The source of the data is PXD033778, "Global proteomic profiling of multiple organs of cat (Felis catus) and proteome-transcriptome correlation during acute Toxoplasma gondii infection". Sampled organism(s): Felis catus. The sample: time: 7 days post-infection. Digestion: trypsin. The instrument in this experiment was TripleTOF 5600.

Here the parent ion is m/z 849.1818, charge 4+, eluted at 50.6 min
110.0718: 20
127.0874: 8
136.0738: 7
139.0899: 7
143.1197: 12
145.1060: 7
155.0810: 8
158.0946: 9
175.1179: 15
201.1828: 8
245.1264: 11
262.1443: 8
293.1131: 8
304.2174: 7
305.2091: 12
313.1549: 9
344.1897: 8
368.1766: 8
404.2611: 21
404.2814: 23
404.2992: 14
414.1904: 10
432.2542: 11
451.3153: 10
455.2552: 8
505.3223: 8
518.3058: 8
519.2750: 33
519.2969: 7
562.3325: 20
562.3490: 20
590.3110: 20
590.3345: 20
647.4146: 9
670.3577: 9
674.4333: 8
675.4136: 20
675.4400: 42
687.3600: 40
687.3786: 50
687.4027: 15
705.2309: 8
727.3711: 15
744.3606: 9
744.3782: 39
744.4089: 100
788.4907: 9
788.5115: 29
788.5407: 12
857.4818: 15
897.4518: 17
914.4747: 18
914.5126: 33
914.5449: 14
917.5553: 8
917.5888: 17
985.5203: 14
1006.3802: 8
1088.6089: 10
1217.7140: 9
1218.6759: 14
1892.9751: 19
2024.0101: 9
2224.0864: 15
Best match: (+304.21)-VTGLIEGNEYEFHVMAENAAGIGPASGISR, near certain, 99%
Modified residues: an iTRAQ 8-plex tag on the N-terminus
Chemical formula: C141[13C]7H233N40[15N]O48S
Explained intensity: 54%
Source protein: Titin (TTN, A0ABI8A553)
Residues: 30357-30386
Protein's organism: Felis catus
Stretches of unproven order: G7-N8, E9-H13, A16-E17, N18-A20, G27-S29
Labelled peaks: 175.1179 -> y1, 432.2542 -> y4, 519.2969 -> y5, 590.3345 -> y6, 687.3786 -> y7, 344.1897 -> y7 2+, 744.4089 -> y8, 857.4818 -> y9, 914.5126 -> y10, 404.2814 -> b1, 505.3223 -> b2, 562.3490 -> b3, 675.4400 -> b4, 788.5115 -> b5, 917.5553 -> b6, 1088.6089 -> b8, 897.4518 -> b13 2+, 1892.9751 -> b14, 2024.0101 -> b15, 2224.0864 -> b17, 158.0946 -> y1-NH3, 245.1264 -> y2-NH3, 670.3577 -> y7-NH3, 727.3711 -> y8-NH3, 127.0874 -> GP-CO internal, 155.0810 -> GP internal, 293.1131 -> EY internal, 368.1766 -> HVM internal, 110.0718 -> imm(H), 136.0738 -> imm(Y)